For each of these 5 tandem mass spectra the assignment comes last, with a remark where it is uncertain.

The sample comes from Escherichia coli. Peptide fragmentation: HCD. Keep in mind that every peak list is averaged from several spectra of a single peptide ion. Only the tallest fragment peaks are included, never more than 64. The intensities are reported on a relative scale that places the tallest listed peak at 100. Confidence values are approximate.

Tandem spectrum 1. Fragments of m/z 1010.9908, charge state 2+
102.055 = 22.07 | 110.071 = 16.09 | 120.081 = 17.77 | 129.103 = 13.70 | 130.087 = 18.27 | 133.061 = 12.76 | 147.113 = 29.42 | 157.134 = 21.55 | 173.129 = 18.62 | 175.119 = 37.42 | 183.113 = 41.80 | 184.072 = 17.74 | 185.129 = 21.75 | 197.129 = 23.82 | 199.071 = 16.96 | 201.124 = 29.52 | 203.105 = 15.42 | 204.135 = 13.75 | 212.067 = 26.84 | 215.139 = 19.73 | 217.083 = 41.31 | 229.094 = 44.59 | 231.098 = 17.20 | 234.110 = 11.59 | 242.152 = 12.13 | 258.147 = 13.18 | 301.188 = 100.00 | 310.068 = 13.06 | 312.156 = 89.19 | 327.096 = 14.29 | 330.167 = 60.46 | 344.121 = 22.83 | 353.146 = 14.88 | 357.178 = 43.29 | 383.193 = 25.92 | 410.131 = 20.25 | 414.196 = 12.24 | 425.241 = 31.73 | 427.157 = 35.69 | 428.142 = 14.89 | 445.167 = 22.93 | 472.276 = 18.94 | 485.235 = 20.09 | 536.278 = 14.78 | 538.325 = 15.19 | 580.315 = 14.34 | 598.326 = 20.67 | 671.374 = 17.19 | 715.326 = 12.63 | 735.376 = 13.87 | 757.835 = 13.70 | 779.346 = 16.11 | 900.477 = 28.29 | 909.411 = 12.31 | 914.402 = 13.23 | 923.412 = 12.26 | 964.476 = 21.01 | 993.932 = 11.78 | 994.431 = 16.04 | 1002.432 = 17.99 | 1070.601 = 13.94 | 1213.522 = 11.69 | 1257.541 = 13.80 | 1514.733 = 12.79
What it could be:
  LSELADEEGITQAQM(+15.99)LEK, probable
Elemental formula: C84H141N21O34S | Protein: Replication regulatory protein RepA2 (repA2, P13959) | Protein positions: 56-73
Fragment ions:
102.055 = 22.07 immonium E | 110.071 = 16.09 ? | 120.081 = 17.77 ? | 129.103 = 13.70 y1-H2O | 130.087 = 18.27 y1-NH3 | 133.061 = 12.76 ? | 147.113 = 29.42 y1 | 157.134 = 21.55 ? | 173.129 = 18.62 a2 | 175.119 = 37.42 ? | 183.113 = 41.80 b2-H2O | 184.072 = 17.74 ? | 185.129 = 21.75 ? | 197.129 = 23.82 ? | 199.071 = 16.96 ? | 201.124 = 29.52 b2 | 203.105 = 15.42 ? | 204.135 = 13.75 ? | 212.067 = 26.84 ? | 215.139 = 19.73 ? | 217.083 = 41.31 ? | 229.094 = 44.59 ? | 231.098 = 17.20 ? | 234.110 = 11.59 ? | 242.152 = 12.13 ? | 258.147 = 13.18 y2-H2O | 301.188 = 100.00 ? | 310.068 = 13.06 ? | 312.156 = 89.19 b3-H2O | 327.096 = 14.29 ? | 330.167 = 60.46 b3 | 344.121 = 22.83 ? | 353.146 = 14.88 ? | 357.178 = 43.29 ? | 383.193 = 25.92 ? | 410.131 = 20.25 ? | 414.196 = 12.24 ? | 425.241 = 31.73 b4-H2O | 427.157 = 35.69 ? | 428.142 = 14.89 ? | 445.167 = 22.93 ? | 472.276 = 18.94 y4-CH4SO | 485.235 = 20.09 ? | 536.278 = 14.78 y4 | 538.325 = 15.19 ? | 580.315 = 14.34 ? | 598.326 = 20.67 ? | 671.374 = 17.19 y6-CH4SO | 715.326 = 12.63 ? | 735.376 = 13.87 y6 | 757.835 = 13.70 ? | 779.346 = 16.11 ? | 900.477 = 28.29 y8-CH4SO | 909.411 = 12.31 ? | 914.402 = 13.23 ? | 923.412 = 12.26 ? | 964.476 = 21.01 y8 | 993.932 = 11.78 ? | 994.431 = 16.04 ? | 1002.432 = 17.99 ? | 1070.601 = 13.94 y10-CH4SO | 1213.522 = 11.69 ? | 1257.541 = 13.80 ? | 1514.733 = 12.79 y14-CH4SO

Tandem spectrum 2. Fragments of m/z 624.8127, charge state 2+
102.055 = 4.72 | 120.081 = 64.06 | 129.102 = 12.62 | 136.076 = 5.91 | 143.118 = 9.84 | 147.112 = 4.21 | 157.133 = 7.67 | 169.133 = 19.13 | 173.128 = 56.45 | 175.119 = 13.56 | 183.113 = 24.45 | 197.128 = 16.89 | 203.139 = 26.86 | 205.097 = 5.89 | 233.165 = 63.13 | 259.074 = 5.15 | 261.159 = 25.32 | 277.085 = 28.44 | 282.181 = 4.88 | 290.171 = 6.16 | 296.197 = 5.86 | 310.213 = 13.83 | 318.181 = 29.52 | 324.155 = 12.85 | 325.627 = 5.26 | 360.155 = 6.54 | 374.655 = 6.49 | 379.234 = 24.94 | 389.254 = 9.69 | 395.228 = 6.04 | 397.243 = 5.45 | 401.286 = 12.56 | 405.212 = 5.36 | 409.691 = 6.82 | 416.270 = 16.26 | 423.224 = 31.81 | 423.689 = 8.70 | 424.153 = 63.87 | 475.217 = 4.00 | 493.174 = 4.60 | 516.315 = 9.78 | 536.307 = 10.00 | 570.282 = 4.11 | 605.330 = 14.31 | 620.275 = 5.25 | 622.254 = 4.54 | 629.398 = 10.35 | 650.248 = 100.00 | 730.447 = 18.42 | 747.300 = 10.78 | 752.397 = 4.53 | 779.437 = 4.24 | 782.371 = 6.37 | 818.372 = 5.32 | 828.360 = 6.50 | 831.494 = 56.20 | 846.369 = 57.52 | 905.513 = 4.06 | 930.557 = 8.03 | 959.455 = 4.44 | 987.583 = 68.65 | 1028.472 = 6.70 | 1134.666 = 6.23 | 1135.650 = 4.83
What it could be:
  M(+15.99)EFPEPVISIA, secure
Elemental formula: C57H89N11O18S | Protein: Elongation factor G (fusA, P0A6M8) | Protein positions: 409-419
Fragment ions:
102.055 = 4.72 immonium E | 120.081 = 64.06 immonium F | 129.102 = 12.62 ? | 136.076 = 5.91 ? | 143.118 = 9.84 ? | 147.112 = 4.21 ? | 157.133 = 7.67 ? | 169.133 = 19.13 ? | 173.128 = 56.45 ? | 175.119 = 13.56 ? | 183.113 = 24.45 ? | 197.128 = 16.89 ? | 203.139 = 26.86 y2 | 205.097 = 5.89 ? | 233.165 = 63.13 ? | 259.074 = 5.15 b2-H2O | 261.159 = 25.32 ? | 277.085 = 28.44 b2 | 282.181 = 4.88 ? | 290.171 = 6.16 y3 | 296.197 = 5.86 ? | 310.213 = 13.83 internal PVI | 318.181 = 29.52 ? | 324.155 = 12.85 internal PEP | 325.627 = 5.26 ? | 360.155 = 6.54 b3-CH4SO | 374.655 = 6.49 ? | 379.234 = 24.94 ? | 389.254 = 9.69 ? | 395.228 = 6.04 ? | 397.243 = 5.45 internal PVIS | 401.286 = 12.56 ? | 405.212 = 5.36 ? | 409.691 = 6.82 ? | 416.270 = 16.26 ? | 423.224 = 31.81 internal PEPV | 423.689 = 8.70 ? | 424.153 = 63.87 b3 | 475.217 = 4.00 ? | 493.174 = 4.60 ? | 516.315 = 9.78 ? | 536.307 = 10.00 internal PEPVI | 570.282 = 4.11 ? | 605.330 = 14.31 ? | 620.275 = 5.25 ? | 622.254 = 4.54 a5 | 629.398 = 10.35 ? | 650.248 = 100.00 b5 | 730.447 = 18.42 ? | 747.300 = 10.78 b6 | 752.397 = 4.53 ? | 779.437 = 4.24 ? | 782.371 = 6.37 b7-CH4SO | 818.372 = 5.32 a7 | 828.360 = 6.50 b7-H2O | 831.494 = 56.20 ? | 846.369 = 57.52 b7 | 905.513 = 4.06 ? | 930.557 = 8.03 ? | 959.455 = 4.44 b8 | 987.583 = 68.65 ? | 1028.472 = 6.70 b9-H2O | 1134.666 = 6.23 ? | 1135.650 = 4.83 ?

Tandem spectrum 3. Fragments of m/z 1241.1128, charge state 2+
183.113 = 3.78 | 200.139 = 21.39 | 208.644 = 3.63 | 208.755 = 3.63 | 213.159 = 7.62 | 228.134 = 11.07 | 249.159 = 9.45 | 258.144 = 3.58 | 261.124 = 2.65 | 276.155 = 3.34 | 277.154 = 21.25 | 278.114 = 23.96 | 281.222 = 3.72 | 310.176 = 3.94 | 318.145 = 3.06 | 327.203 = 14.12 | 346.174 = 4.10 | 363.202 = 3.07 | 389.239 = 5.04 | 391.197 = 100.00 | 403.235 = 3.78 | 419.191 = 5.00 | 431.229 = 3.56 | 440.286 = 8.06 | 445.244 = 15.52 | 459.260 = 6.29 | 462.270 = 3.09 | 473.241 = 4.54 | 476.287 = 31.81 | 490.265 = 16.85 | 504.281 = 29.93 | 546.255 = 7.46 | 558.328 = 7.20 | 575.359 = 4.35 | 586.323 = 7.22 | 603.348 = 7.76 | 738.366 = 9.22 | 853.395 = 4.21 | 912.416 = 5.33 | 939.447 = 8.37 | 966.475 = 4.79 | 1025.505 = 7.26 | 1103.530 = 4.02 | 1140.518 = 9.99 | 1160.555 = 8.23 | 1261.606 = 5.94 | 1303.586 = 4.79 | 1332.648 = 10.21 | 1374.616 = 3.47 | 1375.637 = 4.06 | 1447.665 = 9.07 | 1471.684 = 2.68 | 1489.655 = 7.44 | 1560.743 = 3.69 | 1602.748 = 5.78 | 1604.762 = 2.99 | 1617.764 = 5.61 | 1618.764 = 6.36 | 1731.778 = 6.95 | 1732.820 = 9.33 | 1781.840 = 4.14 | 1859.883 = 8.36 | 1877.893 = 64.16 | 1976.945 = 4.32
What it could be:
  LYN(+0.98)IVPYGIDATGHIDYADLEK, secure
Elemental formula: C114H169N25O37 | Protein: Serine hydroxymethyltransferase (glyA, P0A825) | Protein positions: 139-160
Fragment ions:
183.113 = 3.78 ? | 200.139 = 21.39 ? | 208.644 = 3.63 ? | 208.755 = 3.63 ? | 213.159 = 7.62 ? | 228.134 = 11.07 ? | 249.159 = 9.45 a2 | 258.144 = 3.58 y2-H2O | 261.124 = 2.65 ? | 276.155 = 3.34 y2 | 277.154 = 21.25 b2 | 278.114 = 23.96 ? | 281.222 = 3.72 ? | 310.176 = 3.94 ? | 318.145 = 3.06 internal PYG | 327.203 = 14.12 ? | 346.174 = 4.10 ? | 363.202 = 3.07 ? | 389.239 = 5.04 y3 | 391.197 = 100.00 ? | 403.235 = 3.78 ? | 419.191 = 5.00 ? | 431.229 = 3.56 internal PYGI | 440.286 = 8.06 ? | 445.244 = 15.52 ? | 459.260 = 6.29 ? | 462.270 = 3.09 ? | 473.241 = 4.54 ? | 476.287 = 31.81 ? | 490.265 = 16.85 ? | 504.281 = 29.93 ? | 546.255 = 7.46 internal PYGID | 558.328 = 7.20 ? | 575.359 = 4.35 ? | 586.323 = 7.22 b5-H2O | 603.348 = 7.76 ? | 738.366 = 9.22 y6 | 853.395 = 4.21 y7 | 912.416 = 5.33 ? | 939.447 = 8.37 y17 2+ | 966.475 = 4.79 y8 | 1025.505 = 7.26 ? | 1103.530 = 4.02 y9 | 1140.518 = 9.99 ? | 1160.555 = 8.23 y10 | 1261.606 = 5.94 y11 | 1303.586 = 4.79 ? | 1332.648 = 10.21 y12 | 1374.616 = 3.47 ? | 1375.637 = 4.06 ? | 1447.665 = 9.07 y13 | 1471.684 = 2.68 ? | 1489.655 = 7.44 ? | 1560.743 = 3.69 y14 | 1602.748 = 5.78 ? | 1604.762 = 2.99 ? | 1617.764 = 5.61 y15 | 1618.764 = 6.36 y15 iso1 | 1731.778 = 6.95 ? | 1732.820 = 9.33 ? | 1781.840 = 4.14 ? | 1859.883 = 8.36 y17-H2O | 1877.893 = 64.16 y17 | 1976.945 = 4.32 y18

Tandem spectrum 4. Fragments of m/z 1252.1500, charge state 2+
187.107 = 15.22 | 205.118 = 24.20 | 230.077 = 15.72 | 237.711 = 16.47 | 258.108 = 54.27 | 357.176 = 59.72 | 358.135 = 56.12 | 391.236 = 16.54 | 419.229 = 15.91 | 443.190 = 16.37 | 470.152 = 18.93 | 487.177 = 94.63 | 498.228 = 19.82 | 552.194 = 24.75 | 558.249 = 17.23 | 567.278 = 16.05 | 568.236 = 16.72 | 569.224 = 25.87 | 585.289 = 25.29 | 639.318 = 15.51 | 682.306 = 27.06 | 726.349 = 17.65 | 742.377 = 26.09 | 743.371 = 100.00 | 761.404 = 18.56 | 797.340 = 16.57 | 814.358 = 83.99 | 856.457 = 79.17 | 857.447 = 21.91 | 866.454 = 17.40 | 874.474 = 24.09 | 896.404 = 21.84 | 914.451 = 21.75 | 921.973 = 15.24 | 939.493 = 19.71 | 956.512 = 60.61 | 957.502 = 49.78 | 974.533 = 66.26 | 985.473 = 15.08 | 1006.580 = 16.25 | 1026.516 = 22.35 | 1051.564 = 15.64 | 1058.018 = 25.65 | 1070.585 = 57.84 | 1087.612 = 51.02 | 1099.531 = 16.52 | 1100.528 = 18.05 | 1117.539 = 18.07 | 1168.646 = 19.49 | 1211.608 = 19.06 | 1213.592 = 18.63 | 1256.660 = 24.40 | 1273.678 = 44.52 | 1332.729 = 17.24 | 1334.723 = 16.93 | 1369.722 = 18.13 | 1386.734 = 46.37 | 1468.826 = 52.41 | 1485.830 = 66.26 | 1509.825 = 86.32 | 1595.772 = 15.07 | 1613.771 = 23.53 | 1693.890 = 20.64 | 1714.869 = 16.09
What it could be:
  LTGFLNNITLGELVNN(+0.98)QEVLDVS, uncertain
  LTGFLNNITLGELVN(+0.98)NQEVLDVS, outside chance
Positional isomers that this scan does not fully resolve.
Protein: HTH-type transcriptional regulator IscR (iscR, P0AGK8) | Protein positions: 117-139
Fragment ions (first sequence):
187.107 = 15.22 y2-H2O | 205.118 = 24.20 y2 | 230.077 = 15.72 internal NN(+0.98) | 237.711 = 16.47 ? | 258.108 = 54.27 internal QE | 357.176 = 59.72 internal QEV | 358.135 = 56.12 internal NN(+0.98)Q | 391.236 = 16.54 a4 | 419.229 = 15.91 b4 | 443.190 = 16.37 ? | 470.152 = 18.93 ? | 487.177 = 94.63 internal NN(+0.98)QE | 498.228 = 19.82 ? | 552.194 = 24.75 ? | 558.249 = 17.23 ? | 567.278 = 16.05 ? | 568.236 = 16.72 ? | 569.224 = 25.87 ? | 585.289 = 25.29 ? | 639.318 = 15.51 ? | 682.306 = 27.06 ? | 726.349 = 17.65 ? | 742.377 = 26.09 ? | 743.371 = 100.00 b7-NH3 | 761.404 = 18.56 ? | 797.340 = 16.57 ? | 814.358 = 83.99 ? | 856.457 = 79.17 b8-NH3 | 857.447 = 21.91 b8-NH3 iso1 | 866.454 = 17.40 ? | 874.474 = 24.09 ? | 896.404 = 21.84 ? | 914.451 = 21.75 ? | 921.973 = 15.24 ? | 939.493 = 19.71 ? | 956.512 = 60.61 b9-H2O | 957.502 = 49.78 b9-NH3 | 974.533 = 66.26 b9 | 985.473 = 15.08 ? | 1006.580 = 16.25 ? | 1026.516 = 22.35 ? | 1051.564 = 15.64 ? | 1058.018 = 25.65 ? | 1070.585 = 57.84 b10-NH3 | 1087.612 = 51.02 b10 | 1099.531 = 16.52 y10-H2O | 1100.528 = 18.05 y10-H2O iso1 | 1117.539 = 18.07 y10 | 1168.646 = 19.49 ? | 1211.608 = 19.06 ? | 1213.592 = 18.63 y11-NH3 | 1256.660 = 24.40 b12-NH3 | 1273.678 = 44.52 b12 | 1332.729 = 17.24 ? | 1334.723 = 16.93 ? | 1369.722 = 18.13 b13-NH3 | 1386.734 = 46.37 ? | 1468.826 = 52.41 ? | 1485.830 = 66.26 b14 | 1509.825 = 86.32 ? | 1595.772 = 15.07 ? | 1613.771 = 23.53 y15-NH3 | 1693.890 = 20.64 ? | 1714.869 = 16.09 ?

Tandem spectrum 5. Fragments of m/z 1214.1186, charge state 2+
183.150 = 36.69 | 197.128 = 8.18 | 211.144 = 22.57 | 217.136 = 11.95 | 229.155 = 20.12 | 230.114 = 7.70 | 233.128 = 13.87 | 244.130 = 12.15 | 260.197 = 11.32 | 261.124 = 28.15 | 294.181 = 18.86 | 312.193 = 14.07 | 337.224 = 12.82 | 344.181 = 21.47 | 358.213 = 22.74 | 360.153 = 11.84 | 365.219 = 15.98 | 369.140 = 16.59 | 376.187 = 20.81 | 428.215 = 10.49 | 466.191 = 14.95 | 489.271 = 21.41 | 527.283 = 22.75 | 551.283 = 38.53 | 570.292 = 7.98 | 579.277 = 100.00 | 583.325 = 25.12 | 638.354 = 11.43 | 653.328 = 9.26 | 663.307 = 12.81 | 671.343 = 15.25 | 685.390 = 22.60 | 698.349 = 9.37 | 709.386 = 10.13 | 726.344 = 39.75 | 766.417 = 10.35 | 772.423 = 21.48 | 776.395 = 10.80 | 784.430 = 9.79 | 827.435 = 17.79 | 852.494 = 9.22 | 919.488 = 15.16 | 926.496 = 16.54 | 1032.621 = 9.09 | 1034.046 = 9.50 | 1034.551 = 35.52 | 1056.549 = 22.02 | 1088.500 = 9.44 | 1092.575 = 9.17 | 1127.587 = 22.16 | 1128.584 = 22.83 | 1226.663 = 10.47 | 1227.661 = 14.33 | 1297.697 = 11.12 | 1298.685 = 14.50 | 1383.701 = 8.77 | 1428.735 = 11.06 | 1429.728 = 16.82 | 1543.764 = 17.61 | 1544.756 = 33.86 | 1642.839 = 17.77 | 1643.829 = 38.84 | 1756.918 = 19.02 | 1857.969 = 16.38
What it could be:
  MLDPLTIVDMAVAHFSPVN(+0.98)DLK, probable
Elemental formula: C109H175N25O33S2 | Protein: Coenzyme A biosynthesis bifunctional protein CoaBC (coaBC, P0ABQ0) | Protein positions: 166-187
Fragment ions:
183.150 = 36.69 ? | 197.128 = 8.18 ? | 211.144 = 22.57 ? | 217.136 = 11.95 a2 | 229.155 = 20.12 ? | 230.114 = 7.70 ? | 233.128 = 13.87 ? | 244.130 = 12.15 ? | 260.197 = 11.32 y2 | 261.124 = 28.15 ? | 294.181 = 18.86 internal PLT-H2O | 312.193 = 14.07 internal PLT | 337.224 = 12.82 ? | 344.181 = 21.47 ? | 358.213 = 22.74 ? | 360.153 = 11.84 b3 | 365.219 = 15.98 ? | 369.140 = 16.59 ? | 376.187 = 20.81 ? | 428.215 = 10.49 ? | 466.191 = 14.95 ? | 489.271 = 21.41 ? | 527.283 = 22.75 ? | 551.283 = 38.53 ? | 570.292 = 7.98 b5 | 579.277 = 100.00 ? | 583.325 = 25.12 ? | 638.354 = 11.43 ? | 653.328 = 9.26 b6-H2O | 663.307 = 12.81 ? | 671.343 = 15.25 b6 | 685.390 = 22.60 ? | 698.349 = 9.37 ? | 709.386 = 10.13 ? | 726.344 = 39.75 ? | 766.417 = 10.35 b7-H2O | 772.423 = 21.48 ? | 776.395 = 10.80 ? | 784.430 = 9.79 b7 | 827.435 = 17.79 ? | 852.494 = 9.22 ? | 919.488 = 15.16 ? | 926.496 = 16.54 ? | 1032.621 = 9.09 ? | 1034.046 = 9.50 ? | 1034.551 = 35.52 y19 2+ | 1056.549 = 22.02 ? | 1088.500 = 9.44 ? | 1092.575 = 9.17 ? | 1127.587 = 22.16 ? | 1128.584 = 22.83 y10 | 1226.663 = 10.47 ? | 1227.661 = 14.33 y11 | 1297.697 = 11.12 ? | 1298.685 = 14.50 y12 | 1383.701 = 8.77 ? | 1428.735 = 11.06 ? | 1429.728 = 16.82 y13 | 1543.764 = 17.61 ? | 1544.756 = 33.86 y14 | 1642.839 = 17.77 ? | 1643.829 = 38.84 y15 | 1756.918 = 19.02 y16 | 1857.969 = 16.38 y17